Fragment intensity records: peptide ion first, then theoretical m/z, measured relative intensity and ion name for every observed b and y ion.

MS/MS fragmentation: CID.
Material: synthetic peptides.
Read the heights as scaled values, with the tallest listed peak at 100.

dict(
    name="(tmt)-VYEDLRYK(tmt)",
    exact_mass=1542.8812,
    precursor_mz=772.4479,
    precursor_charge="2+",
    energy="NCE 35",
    mz=[329.2386, 376.2757, 404.7657, 462.2792, 492.3019, 503.2820, 539.3391, 608.3322, 621.3445, 695.4402, 736.3715, 808.5242, 849.4556, 923.5512, 1005.5566, 1052.5938, 1168.6200, 1215.6571],
    ab=[8, 11, 10, 2, 4, 3, 8, 1, 10, 10, 97, 100, 2, 7, 4, 3, 2, 11],
    ann=["b1", "y1", "y4²⁺", "y5²⁺", "b2", "b6²⁺", "y2", "y7²⁺", "b3", "y3", "b4", "y4", "b5", "y5", "b6", "y6", "b7", "y7"]
)

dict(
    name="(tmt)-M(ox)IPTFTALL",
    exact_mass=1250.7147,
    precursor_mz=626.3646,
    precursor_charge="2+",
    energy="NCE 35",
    mz=[245.1860, 490.2897, 762.4396, 835.4586, 936.5062, 1007.5433],
    ab=[30, 30, 20, 10, 20, 100],
    ann=["y2", "b2", "y7", "b5", "b6", "b7"]
)

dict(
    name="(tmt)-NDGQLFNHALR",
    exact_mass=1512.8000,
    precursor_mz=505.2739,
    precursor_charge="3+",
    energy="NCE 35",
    mz=[175.1190, 248.6532, 288.2030, 305.6746, 344.2131, 359.2401, 379.2088, 435.7509, 459.2401, 516.2615, 528.2909, 578.2908, 610.3420, 613.8094, 644.3201, 670.3514, 757.4042, 870.4944, 904.4726, 1018.5155],
    ab=[6, 10, 16, 9, 4, 25, 29, 22, 31, 14, 29, 19, 68, 22, 86, 17, 100, 12, 9, 8],
    ann=["y1", "y4²⁺", "y2", "y5²⁺", "b1", "y3", "y6²⁺", "y7²⁺", "b2", "b3", "y9²⁺", "b8²⁺", "y5", "b9²⁺", "b4", "b10²⁺", "b5", "y7", "b6", "b7"]
)

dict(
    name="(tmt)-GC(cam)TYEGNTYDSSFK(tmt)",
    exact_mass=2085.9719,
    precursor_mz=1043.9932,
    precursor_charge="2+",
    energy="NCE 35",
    mz=[376.2757, 447.2223, 523.3442, 548.2700, 610.3762, 624.3089, 697.4082, 711.3333, 812.4351, 840.3759, 897.3974, 900.9011, 975.4985, 1011.4403, 1076.5461, 1112.4880, 1190.5891, 1247.6106, 1275.5513, 1376.6532, 1390.5782, 1477.6104, 1539.7164, 1564.6423, 1640.7642, 1711.7107, 1800.7948],
    ab=[27, 6, 8, 7, 8, 1, 100, 11, 22, 36, 9, 2, 15, 16, 10, 9, 21, 33, 6, 9, 75, 5, 8, 4, 3, 9, 2],
    ann=["y1", "b2", "y2", "b3", "y3", "y9²⁺", "y4", "b4", "y5", "b5", "b6", "y13²⁺", "y6", "b7", "y7", "b8", "y8", "y9", "b9", "y10", "b10", "b11", "y11", "b12", "y12", "b13", "y13"]
)

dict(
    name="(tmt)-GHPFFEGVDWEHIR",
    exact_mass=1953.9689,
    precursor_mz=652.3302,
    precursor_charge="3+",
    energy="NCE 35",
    mz=[212.6289, 261.1553, 277.6559, 287.1917, 288.2030, 334.6895, 370.6956, 408.2237, 424.2506, 425.2619, 428.2090, 472.7450, 477.7432, 501.2558, 506.2540, 521.3033, 550.7900, 554.3045, 570.7753, 608.3034, 644.3094, 668.3718, 701.3431, 717.8437, 740.3839, 766.3701, 815.4402, 834.3939, 855.4108, 890.9359, 944.4828, 954.4792, 1001.5042, 1011.5007, 1100.5726, 1140.5432, 1215.5996, 1287.6117, 1531.7328],
    ab=[2, 5, 5, 7, 10, 37, 13, 31, 100, 36, 16, 45, 8, 87, 24, 14, 31, 22, 14, 80, 20, 22, 20, 7, 71, 75, 12, 32, 81, 34, 11, 11, 5, 43, 4, 22, 7, 24, 1],
    ann=["b2²⁺", "b3²⁺", "y4²⁺", "b1", "y2", "b4²⁺", "y5²⁺", "b5²⁺", "b2", "y3", "y6²⁺", "b6²⁺", "y7²⁺", "b7²⁺", "y8²⁺", "b3", "b8²⁺", "y4", "y9²⁺", "b9²⁺", "y10²⁺", "b4", "b10²⁺", "y11²⁺", "y5", "y12²⁺", "b5", "b12²⁺", "y6", "b13²⁺", "b6", "y7", "b7", "y8", "b8", "y9", "b9", "y10", "y12"]
)

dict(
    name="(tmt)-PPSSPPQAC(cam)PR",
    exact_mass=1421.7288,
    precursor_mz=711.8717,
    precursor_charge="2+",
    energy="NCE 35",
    mz=[272.1717, 316.1527, 327.2230, 413.2054, 424.2757, 432.2024, 500.2375, 503.2395, 511.3078, 548.7639, 598.3398, 631.2980, 695.3926, 728.3508, 825.4036, 912.4356, 920.5039, 991.5410, 999.4677, 1096.5204, 1151.5717, 1248.6244],
    ab=[7, 2, 4, 4, 1, 5, 1, 7, 17, 3, 70, 3, 6, 9, 91, 20, 19, 24, 15, 100, 35, 12],
    ann=["y2", "y5²⁺", "b1", "y7²⁺", "b2", "y3", "y9²⁺", "y4", "b3", "y10²⁺", "b4", "y5", "b5", "y6", "y7", "y8", "b7", "b8", "y9", "y10", "b9", "b10"]
)

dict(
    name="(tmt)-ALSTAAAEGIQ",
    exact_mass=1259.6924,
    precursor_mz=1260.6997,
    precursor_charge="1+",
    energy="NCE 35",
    mz=[414.2914, 501.3234, 602.3711, 673.4082, 744.4453, 815.4824, 944.5250, 1001.5465, 1114.6306],
    ab=[6, 9, 16, 37, 60, 53, 74, 91, 100],
    ann=["b2", "b3", "b4", "b5", "b6", "b7", "b8", "b9", "b10"]
)

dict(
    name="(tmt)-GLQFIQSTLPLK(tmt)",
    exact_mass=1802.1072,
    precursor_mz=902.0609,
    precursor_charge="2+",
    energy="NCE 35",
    mz=[376.2757, 400.2757, 444.2918, 489.3598, 508.3211, 528.3343, 564.8631, 586.4125, 638.3973, 675.4027, 699.4966, 702.4266, 758.9686, 788.4868, 800.5443, 887.5764, 916.5453, 1003.5774, 1015.6349, 1104.6251, 1128.7190, 1217.7091, 1275.7874, 1314.7620, 1427.8459, 1516.9301],
    ab=[82, 24, 12, 24, 6, 35, 12, 76, 6, 29, 35, 18, 29, 41, 18, 100, 24, 18, 29, 24, 24, 35, 59, 12, 24, 6],
    ann=["y1", "b2", "y6²⁺", "y2", "y7²⁺", "b3", "y8²⁺", "y3", "y9²⁺", "b4", "y4", "y10²⁺", "y11²⁺", "b5", "y5", "y6", "b6", "b7", "y7", "b8", "y8", "b9", "y9", "b10", "b11", "y11"]
)